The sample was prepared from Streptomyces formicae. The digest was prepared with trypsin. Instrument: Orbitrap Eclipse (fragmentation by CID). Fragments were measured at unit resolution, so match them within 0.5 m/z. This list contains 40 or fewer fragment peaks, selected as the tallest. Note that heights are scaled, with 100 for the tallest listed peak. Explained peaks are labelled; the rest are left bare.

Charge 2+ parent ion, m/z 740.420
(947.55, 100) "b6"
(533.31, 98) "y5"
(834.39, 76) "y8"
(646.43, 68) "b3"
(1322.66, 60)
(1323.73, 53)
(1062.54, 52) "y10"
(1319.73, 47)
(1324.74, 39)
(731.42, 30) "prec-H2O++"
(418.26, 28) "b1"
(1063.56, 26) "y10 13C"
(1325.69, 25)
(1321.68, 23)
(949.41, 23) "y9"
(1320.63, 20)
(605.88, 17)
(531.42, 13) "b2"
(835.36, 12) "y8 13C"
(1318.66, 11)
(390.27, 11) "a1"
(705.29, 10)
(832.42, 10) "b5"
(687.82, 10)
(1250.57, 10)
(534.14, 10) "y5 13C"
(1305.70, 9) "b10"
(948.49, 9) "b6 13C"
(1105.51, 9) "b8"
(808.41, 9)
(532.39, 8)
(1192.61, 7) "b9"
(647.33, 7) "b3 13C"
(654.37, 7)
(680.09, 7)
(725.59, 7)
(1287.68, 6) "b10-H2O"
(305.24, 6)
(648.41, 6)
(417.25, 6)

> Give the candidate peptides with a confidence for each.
{"[TMTpro]-LLDSVDSASLR": "99%"}

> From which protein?
Large ribosomal subunit protein bL19 (rplS, A0A291QGZ9), residues 4 to 14.

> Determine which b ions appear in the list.
b1, b2, b3, b5, b6, b8, b9 and b10.